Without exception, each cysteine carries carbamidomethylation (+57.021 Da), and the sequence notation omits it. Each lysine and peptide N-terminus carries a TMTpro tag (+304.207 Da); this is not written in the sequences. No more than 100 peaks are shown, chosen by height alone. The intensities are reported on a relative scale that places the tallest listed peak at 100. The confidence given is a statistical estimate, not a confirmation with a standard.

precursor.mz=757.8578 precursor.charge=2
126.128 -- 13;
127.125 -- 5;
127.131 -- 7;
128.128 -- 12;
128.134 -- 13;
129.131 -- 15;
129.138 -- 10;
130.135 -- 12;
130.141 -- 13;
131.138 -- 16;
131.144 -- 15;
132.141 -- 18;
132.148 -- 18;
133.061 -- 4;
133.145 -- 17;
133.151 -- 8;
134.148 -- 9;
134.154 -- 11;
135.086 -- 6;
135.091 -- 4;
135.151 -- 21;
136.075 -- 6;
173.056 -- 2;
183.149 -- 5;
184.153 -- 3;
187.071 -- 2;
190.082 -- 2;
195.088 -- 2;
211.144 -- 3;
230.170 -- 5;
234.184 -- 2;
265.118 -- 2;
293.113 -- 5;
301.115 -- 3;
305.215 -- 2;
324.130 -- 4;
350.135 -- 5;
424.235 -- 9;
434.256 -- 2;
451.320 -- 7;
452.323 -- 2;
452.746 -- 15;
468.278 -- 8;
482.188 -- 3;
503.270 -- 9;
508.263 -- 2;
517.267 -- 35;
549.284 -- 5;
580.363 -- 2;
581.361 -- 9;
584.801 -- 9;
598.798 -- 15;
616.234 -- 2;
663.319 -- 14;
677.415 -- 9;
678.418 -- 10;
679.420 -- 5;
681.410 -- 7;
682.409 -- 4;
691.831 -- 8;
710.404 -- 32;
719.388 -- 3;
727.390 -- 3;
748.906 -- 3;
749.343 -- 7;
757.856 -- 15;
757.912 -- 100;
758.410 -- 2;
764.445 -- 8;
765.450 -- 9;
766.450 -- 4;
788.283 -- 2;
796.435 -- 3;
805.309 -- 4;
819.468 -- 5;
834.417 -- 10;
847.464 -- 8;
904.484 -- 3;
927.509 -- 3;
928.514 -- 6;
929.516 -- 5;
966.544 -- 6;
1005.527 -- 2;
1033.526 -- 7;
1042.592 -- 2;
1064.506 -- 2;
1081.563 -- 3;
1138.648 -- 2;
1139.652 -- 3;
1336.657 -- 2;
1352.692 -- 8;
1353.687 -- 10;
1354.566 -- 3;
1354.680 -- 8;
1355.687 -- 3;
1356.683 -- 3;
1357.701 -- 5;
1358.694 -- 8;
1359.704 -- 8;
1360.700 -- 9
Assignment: YLEHGEYEGN [secure, 99%]
Mods: only the fixed ones
Formula: C61[13C]7H96N14[15N]2O23
Mass error: +0.0 ppm
Share of listed intensity explained: 57%
Bonds covered: 9 of 9
Neutral mass: 1513.701 Da
Termini: one end was not made by the enzyme
Residues the ladder does not order: none
Matched peaks: {"126.128": "reporter ion", "127.125": "reporter ion", "127.131": "reporter ion", "128.128": "reporter ion", "128.134": "reporter ion", "129.131": "reporter ion", "129.138": "reporter ion", "130.135": "reporter ion", "130.141": "reporter ion", "131.138": "reporter ion", "131.144": "reporter ion", "132.141": "reporter ion", "132.148": "reporter ion", "133.145": "reporter ion", "133.151": "reporter ion", "134.148": "reporter ion", "134.154": "reporter ion", "135.151": "reporter ion", "136.075": "imm(Y)", "173.056": "y2-NH3", "187.071": "internal GE", "190.082": "y2", "195.088": "internal HG", "265.118": "internal EY-CO", "293.113": "internal EY", "301.115": "y3-H2O", "305.215": "tag ion", "324.130": "internal EHG", "350.135": "internal GEY", "452.746": "b5²⁺", "468.278": "b1", "482.188": "y4", "508.263": "b6-H2O²⁺", "517.267": "b6²⁺", "581.361": "b2", "598.798": "b7²⁺", "663.319": "b8²⁺", "691.831": "b9²⁺", "710.404": "b3", "749.343": "precursor-NH3²⁺", "757.856": "precursor²⁺", "788.283": "y7-NH3", "805.309": "y7", "819.468": "a4", "847.464": "b4", "904.484": "b5", "1005.527": "a6", "1033.526": "b6"}

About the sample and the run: Sample: Mus musculus. Conditions of this sample: extract: streptavidin-enriched biotinylated proteins; fraction: fraction 2. enzyme=trypsin. Fragmented by HCD.